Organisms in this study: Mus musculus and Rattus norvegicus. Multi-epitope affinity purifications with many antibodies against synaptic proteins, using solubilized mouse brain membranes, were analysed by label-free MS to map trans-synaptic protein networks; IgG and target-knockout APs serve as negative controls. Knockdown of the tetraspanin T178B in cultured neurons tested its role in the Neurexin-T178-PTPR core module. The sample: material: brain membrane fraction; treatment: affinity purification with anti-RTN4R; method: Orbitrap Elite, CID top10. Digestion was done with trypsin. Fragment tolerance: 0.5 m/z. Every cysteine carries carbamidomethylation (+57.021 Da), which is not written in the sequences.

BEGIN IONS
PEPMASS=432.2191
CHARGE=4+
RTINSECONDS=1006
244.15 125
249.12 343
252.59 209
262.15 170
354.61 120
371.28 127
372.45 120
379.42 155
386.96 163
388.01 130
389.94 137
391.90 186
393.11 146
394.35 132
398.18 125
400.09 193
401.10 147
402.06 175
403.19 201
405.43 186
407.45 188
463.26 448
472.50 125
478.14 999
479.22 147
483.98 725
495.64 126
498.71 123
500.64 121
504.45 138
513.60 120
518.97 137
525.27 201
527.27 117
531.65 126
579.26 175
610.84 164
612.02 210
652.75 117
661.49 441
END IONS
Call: YIKTSAHYEENKSR (confidence 99%)
PTMs: none
Chemical formula: C75H116N22O25
Theoretical neutral mass: 1724.8482 Da
Mass error: -0.5 ppm
Backbone bonds with an ion: 6 of 13
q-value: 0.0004
Measured neutral mass: 1724.847 Da
Order taken from the database: Y1-I2, S5-H7, Y8-E10, N11-K12, S13-R14
Annotated peaks:
* 249.12 = a2
* 262.15 = y2
* 405.43 = b3
* 463.26 = y7^2+
* 483.98 = y12^3+
* 504.45 = y4
* 610.84 = y10^2+
* 612.02 = b10^2+
* 661.49 = y11^2+